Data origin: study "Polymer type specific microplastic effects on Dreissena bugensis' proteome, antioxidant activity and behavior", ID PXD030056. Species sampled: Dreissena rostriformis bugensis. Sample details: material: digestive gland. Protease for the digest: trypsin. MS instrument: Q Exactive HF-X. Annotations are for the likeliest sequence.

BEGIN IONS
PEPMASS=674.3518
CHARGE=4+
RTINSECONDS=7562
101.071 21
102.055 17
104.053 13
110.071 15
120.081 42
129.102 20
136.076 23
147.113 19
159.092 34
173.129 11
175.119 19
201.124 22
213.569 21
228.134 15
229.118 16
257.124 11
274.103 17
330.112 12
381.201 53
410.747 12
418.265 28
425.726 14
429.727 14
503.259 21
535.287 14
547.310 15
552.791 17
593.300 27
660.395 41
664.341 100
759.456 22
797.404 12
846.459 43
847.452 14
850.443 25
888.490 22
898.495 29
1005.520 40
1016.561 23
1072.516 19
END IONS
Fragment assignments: 101.071: imm(Q); 102.055: imm(E); 104.053: imm(M); 110.071: imm(H); 120.081: imm(F); 129.102: y1-18; 147.113: y1; 201.124: y4-17(2+); 228.134: internal-VQ; 229.118: internal-VE; 257.124: internal-QQ; 381.201: b8(2+); 418.265: y4; 429.727: b9(2+); 503.259: b10(2+); 547.310: y5; 552.791: b11(2+); 593.300: b6; 660.395: y6; 664.341: b7; 759.456: y7; 888.490: y8; 1005.520: b10; 1016.561: y9
Sequence: AAIHAEAPPFVEMSVQQEVLETGIK
Probability: 99%
Elemental formula: C120H192N30O38S
Theoretical neutral mass: 2693.3735 Da
Bonds covered: 13 of 24
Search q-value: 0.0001
Measured neutral mass: 2693.378 Da